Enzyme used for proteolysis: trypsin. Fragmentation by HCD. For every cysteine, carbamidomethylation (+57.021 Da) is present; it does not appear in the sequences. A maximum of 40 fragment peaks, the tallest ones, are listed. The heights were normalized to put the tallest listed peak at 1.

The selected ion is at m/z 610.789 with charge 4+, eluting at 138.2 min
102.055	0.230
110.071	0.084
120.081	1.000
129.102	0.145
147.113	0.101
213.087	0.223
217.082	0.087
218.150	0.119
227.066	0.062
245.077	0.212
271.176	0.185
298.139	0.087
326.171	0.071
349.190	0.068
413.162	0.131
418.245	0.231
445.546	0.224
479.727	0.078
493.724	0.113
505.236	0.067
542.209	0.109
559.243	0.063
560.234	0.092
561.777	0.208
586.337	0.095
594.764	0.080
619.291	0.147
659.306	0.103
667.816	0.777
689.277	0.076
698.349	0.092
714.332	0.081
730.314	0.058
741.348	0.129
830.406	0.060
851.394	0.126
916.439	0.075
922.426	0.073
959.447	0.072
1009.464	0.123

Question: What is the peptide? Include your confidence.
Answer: LR(+0.98)FPAEDEFPDLSAHNNHMAK [high, 90%]

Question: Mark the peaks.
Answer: 120.08 [imm F] | 667.82 [y(12)^2+] | 418.25 [b(3)] | 102.06 [imm E] | 445.55 [y(12)^3+] | 213.09 [PD internal] | 245.08 [ED internal] | 561.78 [y(10)^2+] | 271.18 [b(2)] | 619.29 [y(11)^2+] | 129.10 [y(1)-H2O] | 741.35 [y(13)^2+] | 851.39 [y(7)] | 1009.46 [y(9)] | 218.15 [y(2)] | 542.21 [PAEDE internal] | 659.31 [y(12)-NH3^2+] | 147.11 [y(1)] | 586.34 [b(5)] | 698.35 [b(6)-NH3] | 217.08 [ED-CO internal] | 298.14 [PAE internal] | 110.07 [imm H] | 714.33 [y(6)] | 689.28 [PAEDEF internal] | 922.43 [y(8)] | 959.45 [b(8)] | 326.17 [PDL internal] | 349.19 [y(3)] | 505.24 [y(9)^2+] | 227.07 [ED-H2O internal] | 830.41 [b(7)]

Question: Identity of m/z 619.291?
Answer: m/z 619.291 = y(11)^2+; the last 11 residues (DLSAHNNHMAK), charge 2+.

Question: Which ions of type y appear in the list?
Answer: y1, y2, y3, y6, y7, y8, y9, y10, y11, y12 and y13.

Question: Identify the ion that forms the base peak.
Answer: Peak m/z 120.081 -> imm F: the immonium ion of phenylalanine.

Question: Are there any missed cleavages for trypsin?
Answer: None were missed.